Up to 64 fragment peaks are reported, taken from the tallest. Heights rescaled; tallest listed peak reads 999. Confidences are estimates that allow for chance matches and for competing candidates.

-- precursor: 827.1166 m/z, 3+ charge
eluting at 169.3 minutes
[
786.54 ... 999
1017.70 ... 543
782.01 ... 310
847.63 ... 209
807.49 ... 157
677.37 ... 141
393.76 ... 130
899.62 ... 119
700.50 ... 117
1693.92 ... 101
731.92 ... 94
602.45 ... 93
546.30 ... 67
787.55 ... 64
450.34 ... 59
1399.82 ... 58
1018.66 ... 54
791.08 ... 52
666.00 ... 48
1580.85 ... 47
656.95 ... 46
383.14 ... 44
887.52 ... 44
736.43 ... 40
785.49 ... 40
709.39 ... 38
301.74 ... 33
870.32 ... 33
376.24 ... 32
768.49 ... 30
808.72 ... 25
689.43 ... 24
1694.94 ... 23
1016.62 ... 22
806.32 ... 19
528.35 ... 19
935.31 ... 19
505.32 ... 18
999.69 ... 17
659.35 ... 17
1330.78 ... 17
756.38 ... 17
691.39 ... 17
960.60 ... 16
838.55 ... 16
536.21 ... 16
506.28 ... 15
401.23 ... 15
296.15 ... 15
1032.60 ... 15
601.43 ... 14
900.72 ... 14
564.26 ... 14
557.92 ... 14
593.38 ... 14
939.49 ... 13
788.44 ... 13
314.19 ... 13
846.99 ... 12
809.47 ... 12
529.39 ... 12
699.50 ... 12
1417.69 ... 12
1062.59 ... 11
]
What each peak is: 376.24 [y1], 602.45 [y3], 301.74 [y3++], 689.43 [y4], 786.54 [y5], 393.76 [y5++], 899.62 [y6], 450.34 [y6++], 731.92 [y11++], 736.43 [b4], 807.49 [b5], 1017.70 [b7], 1330.78 [b10], 666.00 [b10++], 709.39 [b11++], 1580.85 [b12], 791.08 [b12++], 1693.92 [b13], 847.63 [b13++], 768.49 [y5-H2O], 656.95 [b10-H2O++], 1399.82 [b11-H2O], 700.50 [b11-H2O++], 782.01 [b12-H2O++], 787.55 [y5 isotope], 900.72 [y6 isotope], 1018.66 [b7 isotope], 1694.94 [b13 isotope]
First choice: (tmt)-LYTEAPLPSESYLPSPEK(tmt), very strong
Theoretical neutral mass: 2478.3300 Da; Explained intensity: 81%; Bond coverage: 10 of 17; Taxon: Homo sapiens

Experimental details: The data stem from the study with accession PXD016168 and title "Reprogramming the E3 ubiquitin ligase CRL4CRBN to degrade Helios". The sample was sourced from Homo sapiens. Proteins were subjected to digestion with trypsin. Acquisition: CID on Orbitrap Fusion Lumos. Expect fragment mass errors of up to 0.5 m/z.